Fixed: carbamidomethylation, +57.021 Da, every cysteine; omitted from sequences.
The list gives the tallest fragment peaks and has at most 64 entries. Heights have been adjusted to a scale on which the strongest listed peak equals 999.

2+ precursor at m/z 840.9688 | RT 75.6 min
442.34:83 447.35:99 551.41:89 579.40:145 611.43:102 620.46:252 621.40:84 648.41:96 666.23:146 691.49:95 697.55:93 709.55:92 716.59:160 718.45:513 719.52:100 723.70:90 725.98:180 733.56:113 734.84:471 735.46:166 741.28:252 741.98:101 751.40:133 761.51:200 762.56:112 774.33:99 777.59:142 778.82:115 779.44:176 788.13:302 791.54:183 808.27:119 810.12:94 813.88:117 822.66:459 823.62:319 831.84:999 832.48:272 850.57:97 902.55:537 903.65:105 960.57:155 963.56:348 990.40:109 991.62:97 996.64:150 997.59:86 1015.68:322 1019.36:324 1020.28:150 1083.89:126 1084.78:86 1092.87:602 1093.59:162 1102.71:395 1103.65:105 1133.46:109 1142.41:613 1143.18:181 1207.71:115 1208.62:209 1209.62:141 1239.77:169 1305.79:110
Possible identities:
- VLGGDHSIAIGTLAGTAK (0.99)
Modified residues: none
Elemental formula: C73H125N21O24
Monoisotopic mass: 1679.9206 Da
Precursor mass error: +1.4 ppm
Matched intensity: 45%
Bonds covered: 10 of 17
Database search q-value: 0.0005
Species: Bacillus subtilis
Observed mass: 1679.923 Da
Termini: one end was not made by the enzyme
Order taken from the database: G3-D5, G11-L13, G15-K18
Peak assignments: 447.35 (y5) | 718.45 (y8) | 902.55 (y10) | 1015.68 (y11) | 1102.71 (y12) | 1239.77 (y13) | 620.46 (y13 2+) | 734.84 (y16 2+) | 791.54 (y17 2+) | 442.34 (b5) | 579.40 (b6) | 666.23 (b7) | 779.44 (b8) | 850.57 (b9) | 963.56 (b10) | 1305.79 (b14) | 648.41 (b7-H2O) | 761.51 (b8-H2O) | 551.41 (a6) | 751.40 (a8) | 831.84 (prec-H2O 2+) | 719.52 (y8 iso1) | 762.56 (b8-H2O iso1) | 903.65 (y10 iso1)

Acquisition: Origin (species): Bacillus subtilis subsp. subtilis str. 168. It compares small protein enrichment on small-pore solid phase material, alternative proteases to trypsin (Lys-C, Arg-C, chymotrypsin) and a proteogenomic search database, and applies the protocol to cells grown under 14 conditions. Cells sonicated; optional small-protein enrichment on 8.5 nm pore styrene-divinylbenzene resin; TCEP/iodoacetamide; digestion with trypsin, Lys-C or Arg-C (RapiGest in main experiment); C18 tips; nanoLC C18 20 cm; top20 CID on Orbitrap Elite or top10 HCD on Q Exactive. Recorded for this sample: strain: 168 trp+; material: cells; extract: trypsin digest; method: LTQ Orbitrap Elite, CID. Protease used: trypsin. MS/MS fragmentation: CID. MS2 resolution: low (0.5 m/z tolerance).